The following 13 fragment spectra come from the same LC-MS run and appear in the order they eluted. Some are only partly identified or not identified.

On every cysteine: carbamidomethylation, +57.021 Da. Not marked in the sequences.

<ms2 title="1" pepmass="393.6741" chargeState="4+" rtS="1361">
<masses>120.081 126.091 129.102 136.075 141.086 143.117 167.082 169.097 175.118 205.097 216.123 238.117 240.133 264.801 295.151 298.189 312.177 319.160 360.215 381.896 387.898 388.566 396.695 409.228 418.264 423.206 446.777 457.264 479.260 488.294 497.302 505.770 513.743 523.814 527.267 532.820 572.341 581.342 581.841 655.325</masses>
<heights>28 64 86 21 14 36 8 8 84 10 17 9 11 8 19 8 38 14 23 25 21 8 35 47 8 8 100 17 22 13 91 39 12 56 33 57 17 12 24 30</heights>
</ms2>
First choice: SKSY[Phospho]SFHQSQHR
How sure: long shot
Alternative assignments: SKS[Phospho]YSFHQSQHR - long shot; S[Phospho]KSYSFHQSQHR - long shot
Too few site-determining ions to place the modification firmly.
Matched peaks (top candidate): 120.081 imm(F), 136.075 imm(Y), 175.118 y1, 264.801 y6+++, 295.151 y2-NH3, 312.177 y2, 319.160 y5-H2O++, 396.695 y6++, 423.206 y3-NH3, 513.743 y8++, 527.267 y4, 655.325 y5

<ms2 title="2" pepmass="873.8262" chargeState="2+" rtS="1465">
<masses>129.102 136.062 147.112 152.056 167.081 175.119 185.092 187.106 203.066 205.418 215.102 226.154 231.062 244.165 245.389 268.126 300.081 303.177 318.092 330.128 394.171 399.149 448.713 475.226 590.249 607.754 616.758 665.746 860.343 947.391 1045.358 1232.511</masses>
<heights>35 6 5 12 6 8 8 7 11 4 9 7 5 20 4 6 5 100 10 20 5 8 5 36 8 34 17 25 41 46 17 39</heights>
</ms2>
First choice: VDDSPSTSGGS[Phospho]SDGDQR
How sure: toss-up
Alternative assignments: VDDSPSTSGGSS[Phospho]DGDQR - toss-up
Too few site-determining ions to place the modification firmly.
Matched peaks (top candidate): 167.081 SP-H2O internal, 175.119 y1, 185.092 SP internal, 187.106 a2, 203.066 DS internal, 215.102 b2, 231.062 DD internal, 300.081 DDS-H2O internal, 303.177 y2, 318.092 DDS internal, 330.128 b3, 399.149 b4-H2O, 475.226 y4, 590.249 y5, 616.758 y13-H3PO4++, 665.746 y13++, 860.343 y9-H3PO4, 947.391 y10-H3PO4, 1045.358 y10, 1232.511 y13-H3PO4

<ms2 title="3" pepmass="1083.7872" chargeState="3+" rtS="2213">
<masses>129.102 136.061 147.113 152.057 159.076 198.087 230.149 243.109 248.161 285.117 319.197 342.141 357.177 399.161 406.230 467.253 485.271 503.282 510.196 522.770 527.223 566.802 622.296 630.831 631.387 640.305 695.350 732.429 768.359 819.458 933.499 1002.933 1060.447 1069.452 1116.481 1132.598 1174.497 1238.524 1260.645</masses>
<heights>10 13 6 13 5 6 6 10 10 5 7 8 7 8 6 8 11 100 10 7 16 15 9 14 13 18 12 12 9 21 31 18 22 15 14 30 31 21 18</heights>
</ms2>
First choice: GTGS[Phospho]GGQLQDLDCSSSDDEGAAQNSTKPSATK
How sure: toss-up
Alternative assignments: GTGSGGQLQDLDCSSS[Phospho]DDEGAAQNSTKPSATK - long shot; GT[Phospho]GSGGQLQDLDCSSSDDEGAAQNSTKPSATK - long shot; GTGSGGQLQDLDCSS[Phospho]SDDEGAAQNSTKPSATK - long shot
Too few site-determining ions to place the modification firmly.
Matched peaks (top candidate): 129.102 y1-H2O, 147.113 y1, 159.076 b2, 198.087 b3-H2O, 230.149 y2-H2O, 243.109 QN internal, 248.161 y2, 285.117 b4-H3PO4, 319.197 y3, 342.141 b5-H3PO4, 357.177 LQD internal, 399.161 b6-H3PO4, 406.230 y4, 467.253 y9++, 485.271 y5-H2O, 503.282 y5, 522.770 y10-NH3++, 527.223 b7-H3PO4, 566.802 y11++, 630.831 y13++, 640.305 b8-H3PO4, 695.350 y14++, 732.429 y7, 768.359 b9-H3PO4, 819.458 y8, 933.499 y9, 1069.452 y21-H2O++, 1132.598 y11, 1260.645 y13

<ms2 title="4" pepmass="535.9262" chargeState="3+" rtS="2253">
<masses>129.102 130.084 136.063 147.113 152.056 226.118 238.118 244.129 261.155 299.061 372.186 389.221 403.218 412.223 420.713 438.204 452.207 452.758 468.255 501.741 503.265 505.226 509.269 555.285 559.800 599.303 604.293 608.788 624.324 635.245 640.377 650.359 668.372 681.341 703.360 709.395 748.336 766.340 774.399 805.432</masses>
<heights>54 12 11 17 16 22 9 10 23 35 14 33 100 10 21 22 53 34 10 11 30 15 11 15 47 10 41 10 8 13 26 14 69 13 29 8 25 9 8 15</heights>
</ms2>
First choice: RLS[Phospho]ESLHVVDENK
How sure: very likely
Alternative assignments: RLSES[Phospho]LHVVDENK - long shot
Too few site-determining ions to place the modification firmly.
Mass error: +0.5 ppm
Bonds covered: 7 of 12
Matched peaks (top candidate): 129.102 y1-H2O, 130.084 y1-NH3, 147.113 y1, 244.129 y2-NH3, 261.155 y2, 372.186 y3-H2O, 403.218 b7-H3PO4++, 420.713 y7++, 452.207 b7++, 468.255 b4-H3PO4, 501.741 b8++, 503.265 precursor-H3PO4+++, 505.226 y4, 555.285 b5-H3PO4, 559.800 b10-H3PO4++, 604.293 y5, 608.788 b10++, 624.324 b11-H3PO4++, 668.372 b6-H3PO4, 681.341 b12-H3PO4++, 703.360 y6, 748.336 b6-H2O, 805.432 b7-H3PO4

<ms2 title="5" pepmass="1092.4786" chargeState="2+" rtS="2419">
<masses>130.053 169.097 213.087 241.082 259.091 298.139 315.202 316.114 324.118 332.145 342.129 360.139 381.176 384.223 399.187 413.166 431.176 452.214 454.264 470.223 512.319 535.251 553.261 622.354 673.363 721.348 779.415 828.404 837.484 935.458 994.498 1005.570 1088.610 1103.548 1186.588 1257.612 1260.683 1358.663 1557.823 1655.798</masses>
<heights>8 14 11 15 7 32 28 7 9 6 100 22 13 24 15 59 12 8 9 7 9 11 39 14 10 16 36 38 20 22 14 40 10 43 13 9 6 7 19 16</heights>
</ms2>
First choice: [Acetyl]-SETAPAETAT[Phospho]PAPVEKS[Phospho]PAK
How sure: very likely
Mass error: -0.4 ppm
Bonds covered: 6 of 19
Matched peaks: 169.097 AP internal, 241.082 b2-H2O, 259.091 b2, 298.139 PAE internal, 315.202 y3, 332.145 a3, 342.129 b3-H2O, 360.139 b3, 384.223 y4-H3PO4, 399.187 ETAP internal, 413.166 b4-H2O, 431.176 b4, 454.264 PVEK internal, 470.223 PAETA internal, 512.319 y5-H3PO4, 622.354 PAPVEK internal, 828.404 y16-H3PO4++, 837.484 y8-H3PO4, 935.458 y8, 1005.570 y10-H3PO4, 1103.548 y10, 1186.588 y11-H3PO4, 1257.612 y12-H3PO4, 1358.663 y13-H3PO4, 1655.798 y16-H3PO4

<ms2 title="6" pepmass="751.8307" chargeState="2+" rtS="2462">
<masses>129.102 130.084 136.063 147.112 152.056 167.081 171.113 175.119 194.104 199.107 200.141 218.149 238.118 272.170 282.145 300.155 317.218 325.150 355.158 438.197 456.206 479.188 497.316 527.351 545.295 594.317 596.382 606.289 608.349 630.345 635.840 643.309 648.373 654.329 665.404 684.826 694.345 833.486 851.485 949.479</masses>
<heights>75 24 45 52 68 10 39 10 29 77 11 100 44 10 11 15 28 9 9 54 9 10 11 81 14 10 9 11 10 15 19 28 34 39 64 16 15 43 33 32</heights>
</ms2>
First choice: TPTSS[Phospho]PASS[Phospho]PLVAK
How sure: toss-up
Alternative assignments: TPTS[Phospho]SPASS[Phospho]PLVAK - toss-up
Too few site-determining ions to place the modification firmly.
Matched peaks (top candidate): 129.102 y1-H2O, 130.084 y1-NH3, 147.112 y1, 171.113 a2, 199.107 b2, 218.149 y2, 282.145 b3-H2O, 300.155 b3, 317.218 y3, 456.206 b5-H3PO4, 527.351 y5, 596.382 y6-H3PO4, 694.345 y6, 851.485 y9-H3PO4, 949.479 y9

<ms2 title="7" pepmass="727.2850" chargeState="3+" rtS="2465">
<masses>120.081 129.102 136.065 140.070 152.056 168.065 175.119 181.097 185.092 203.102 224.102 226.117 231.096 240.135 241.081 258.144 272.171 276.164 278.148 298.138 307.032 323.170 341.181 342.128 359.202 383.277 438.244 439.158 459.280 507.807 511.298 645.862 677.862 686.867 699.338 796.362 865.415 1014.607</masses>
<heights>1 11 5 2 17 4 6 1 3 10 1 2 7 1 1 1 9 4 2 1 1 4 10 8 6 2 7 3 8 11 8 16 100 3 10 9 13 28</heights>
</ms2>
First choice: TEMDKS[Phospho]PFNSPS[Phospho]PQDSPR
How sure: toss-up
Alternative assignments: TEMDKSPFNS[Phospho]PS[Phospho]PQDSPR - long shot; TEMDKS[Phospho]PFNS[Phospho]PSPQDSPR - long shot
Too few site-determining ions to place the modification firmly.
Matched peaks (top candidate): 120.081 imm(F), 175.119 y1, 203.102 a2, 231.096 b2, 272.171 y2, 359.202 y3, 699.338 y6, 865.415 y8-H3PO4

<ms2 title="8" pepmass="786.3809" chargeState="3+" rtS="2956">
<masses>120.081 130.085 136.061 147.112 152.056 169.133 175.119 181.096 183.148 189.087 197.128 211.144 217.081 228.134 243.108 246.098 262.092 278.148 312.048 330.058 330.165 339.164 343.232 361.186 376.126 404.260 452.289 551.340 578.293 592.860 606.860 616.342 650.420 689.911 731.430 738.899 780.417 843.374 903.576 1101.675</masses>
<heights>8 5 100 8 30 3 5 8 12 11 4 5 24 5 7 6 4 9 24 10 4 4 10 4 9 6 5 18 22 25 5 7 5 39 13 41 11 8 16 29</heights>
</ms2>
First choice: SEINQQT[Phospho]PPT[Phospho]PTPRPPLPVK
How sure: near certain
Mass error: -0.9 ppm
Bonds covered: 8 of 19
Matched peaks: 130.085 y1-NH3, 147.112 y1, 169.133 PV-CO internal, 183.148 PL-CO internal, 189.087 a2, 197.128 PV internal, 211.144 PL internal, 217.081 b2, 228.134 IN internal, 243.108 NQ internal, 330.165 b3, 343.232 y3, 376.126 T[Phospho]PP internal, 452.289 y8++, 551.340 y10++, 592.860 y11-H3PO4++, 650.420 y6, 689.911 y13-H3PO4++, 738.899 y13++, 780.417 y14-H3PO4++, 903.576 y8, 1101.675 y10

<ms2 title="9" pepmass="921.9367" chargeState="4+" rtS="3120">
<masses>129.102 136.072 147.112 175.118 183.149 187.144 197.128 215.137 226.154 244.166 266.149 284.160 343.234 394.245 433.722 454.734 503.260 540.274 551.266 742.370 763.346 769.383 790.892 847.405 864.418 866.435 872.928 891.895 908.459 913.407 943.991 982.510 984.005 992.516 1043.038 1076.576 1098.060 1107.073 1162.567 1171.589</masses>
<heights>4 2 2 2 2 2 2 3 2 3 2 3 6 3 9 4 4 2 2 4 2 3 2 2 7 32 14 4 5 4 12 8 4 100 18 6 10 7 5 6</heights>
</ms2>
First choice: ITS[Phospho]VSTGNLCTEEQTPPPRPEAYPIPTQTYTR
How sure: long shot
Alternative assignments: ITSVS[Phospho]TGNLCTEEQTPPPRPEAYPIPTQTYTR - long shot; ITSVST[Phospho]GNLCTEEQTPPPRPEAYPIPTQTYTR - long shot
Too few site-determining ions to place the modification firmly.
Matched peaks (top candidate): 175.118 y1, 187.144 a2, 197.128 b2-H2O, 215.137 b2, 284.160 b3-H3PO4, 433.722 y7++, 540.274 y4, 742.370 b8-H3PO4, 769.383 y6, 866.435 y7, 943.991 y16++, 984.005 y17-NH3++, 992.516 y17++, 1043.038 y18++, 1076.576 y9, 1098.060 y19-H2O++, 1107.073 y19++, 1171.589 y20++

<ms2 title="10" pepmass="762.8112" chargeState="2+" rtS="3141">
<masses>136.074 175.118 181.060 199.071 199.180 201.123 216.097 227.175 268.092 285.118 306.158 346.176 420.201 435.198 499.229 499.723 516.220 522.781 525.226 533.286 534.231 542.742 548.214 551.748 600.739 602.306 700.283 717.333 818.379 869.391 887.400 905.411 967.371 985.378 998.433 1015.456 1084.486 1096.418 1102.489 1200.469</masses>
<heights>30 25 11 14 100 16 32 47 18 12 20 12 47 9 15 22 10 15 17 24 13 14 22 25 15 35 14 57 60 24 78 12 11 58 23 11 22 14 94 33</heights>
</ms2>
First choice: ILS[Phospho]QSTDS[Phospho]LNMR
How sure: likely
Alternative assignments: ILSQS[Phospho]TDS[Phospho]LNMR - long shot
Too few site-determining ions to place the modification firmly.
Matched peaks (top candidate): 175.118 y1, 199.180 a2, 216.097 QS internal, 227.175 b2, 306.158 y2, 420.201 y3, 533.286 y4, 600.739 y10-H3PO4++, 602.306 y5-H3PO4, 700.283 y5, 717.333 y6-H3PO4, 818.379 y7-H3PO4, 905.411 y8-H3PO4, 985.378 y8-H2O, 1200.469 y10-H3PO4

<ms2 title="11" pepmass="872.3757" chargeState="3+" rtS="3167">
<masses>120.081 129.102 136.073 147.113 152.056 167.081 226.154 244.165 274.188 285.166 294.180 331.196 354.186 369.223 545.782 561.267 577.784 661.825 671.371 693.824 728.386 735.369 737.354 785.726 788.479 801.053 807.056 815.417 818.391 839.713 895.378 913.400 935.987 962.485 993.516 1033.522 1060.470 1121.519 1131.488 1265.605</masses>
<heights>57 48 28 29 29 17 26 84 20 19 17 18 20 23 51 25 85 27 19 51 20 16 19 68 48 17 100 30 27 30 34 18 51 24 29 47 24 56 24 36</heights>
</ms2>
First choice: RQS[Phospho]FGGSLFAYS[Phospho]PGGAHGM[Oxidation]LSSPK
How sure: likely
Alternative assignments: RQSFGGS[Phospho]LFAYS[Phospho]PGGAHGM[Oxidation]LSSPK - long shot
Too few site-determining ions to place the modification firmly.
Matched peaks (top candidate): 120.081 imm(F), 129.102 y1-H2O, 136.073 imm(Y), 147.113 y1, 226.154 y2-H2O, 244.165 y2, 285.166 b2, 331.196 y3, 354.186 b3-H3PO4, 545.782 y12-CH4SO++, 577.784 y12++, 671.371 y7-CH4SO, 693.824 y14-H3PO4++, 735.369 y7, 815.417 b8-H3PO4, 839.713 precursor-H3PO4+++, 895.378 b8-H2O, 913.400 b8, 962.485 b9-H3PO4, 993.516 y11-CH4SO, 1033.522 b10-H3PO4, 1060.470 b9, 1131.488 b10

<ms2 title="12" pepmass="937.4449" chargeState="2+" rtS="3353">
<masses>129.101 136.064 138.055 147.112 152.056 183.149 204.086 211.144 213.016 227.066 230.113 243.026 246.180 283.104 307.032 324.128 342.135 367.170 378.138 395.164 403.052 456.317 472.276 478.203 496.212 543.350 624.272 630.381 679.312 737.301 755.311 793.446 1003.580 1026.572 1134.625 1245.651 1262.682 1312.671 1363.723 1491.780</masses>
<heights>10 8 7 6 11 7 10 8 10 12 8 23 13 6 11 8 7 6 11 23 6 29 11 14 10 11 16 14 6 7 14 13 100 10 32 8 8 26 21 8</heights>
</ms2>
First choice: SS[Phospho]QGATQMPLYSSPIVK
How sure: toss-up
Alternative assignments: S[Phospho]SQGATQMPLYSSPIVK - toss-up
Too few site-determining ions to place the modification firmly.
Matched peaks (top candidate): 129.101 y1-H2O, 147.112 y1, 183.149 PL-CO internal, 211.144 PL internal, 230.113 TQ internal, 246.180 y2, 342.135 b4-H3PO4, 456.317 y4, 543.350 y5, 630.381 y6, 793.446 y7, 1003.580 y9, 1134.625 y10, 1245.651 y11-NH3, 1262.682 y11, 1363.723 y12, 1491.780 y14

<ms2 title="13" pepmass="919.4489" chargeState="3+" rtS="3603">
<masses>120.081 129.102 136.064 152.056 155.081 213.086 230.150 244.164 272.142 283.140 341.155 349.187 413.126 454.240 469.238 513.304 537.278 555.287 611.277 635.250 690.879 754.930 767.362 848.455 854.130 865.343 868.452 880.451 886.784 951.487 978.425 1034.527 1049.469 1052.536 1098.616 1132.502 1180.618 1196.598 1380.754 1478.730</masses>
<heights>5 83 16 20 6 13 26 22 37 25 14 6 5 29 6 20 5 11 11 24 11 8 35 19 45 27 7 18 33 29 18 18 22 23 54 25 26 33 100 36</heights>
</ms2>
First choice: RDS[Phospho]ITPDIATKPGQPLFLDSIS[Phospho]PK
How sure: toss-up
Alternative assignments: RDS[Phospho]ITPDIATKPGQPLFLDS[Phospho]ISPK - long shot
Too few site-determining ions to place the modification firmly.
Matched peaks (top candidate): 120.081 imm(F), 129.102 y1-H2O, 155.081 PG internal, 213.086 PD internal, 230.150 TK internal, 244.164 y2, 283.140 PGQ internal, 341.155 b3-H3PO4, 454.240 b4-H3PO4, 513.304 y5-H3PO4, 555.287 b5-H3PO4, 611.277 y5, 635.250 b5-H2O, 690.879 y13-H3PO4++, 754.930 y14-H3PO4++, 767.362 b7-H3PO4, 865.343 b7, 880.451 b8-H3PO4, 886.784 precursor-H3PO4+++, 951.487 b9-H3PO4, 978.425 b8, 1049.469 b9, 1052.536 y19++, 1098.616 y10-H3PO4, 1132.502 b10-H2O, 1180.618 b11-H3PO4, 1196.598 y10, 1380.754 y13-H3PO4, 1478.730 y13

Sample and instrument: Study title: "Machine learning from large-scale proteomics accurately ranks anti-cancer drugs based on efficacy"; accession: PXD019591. The biological material was derived from Homo sapiens. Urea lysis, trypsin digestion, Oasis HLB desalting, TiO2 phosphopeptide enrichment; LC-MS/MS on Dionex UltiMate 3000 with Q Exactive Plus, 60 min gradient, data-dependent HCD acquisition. Recorded for this sample: material: cancer cell line. The digestion used trypsin. Spectra were acquired on Q Exactive Plus.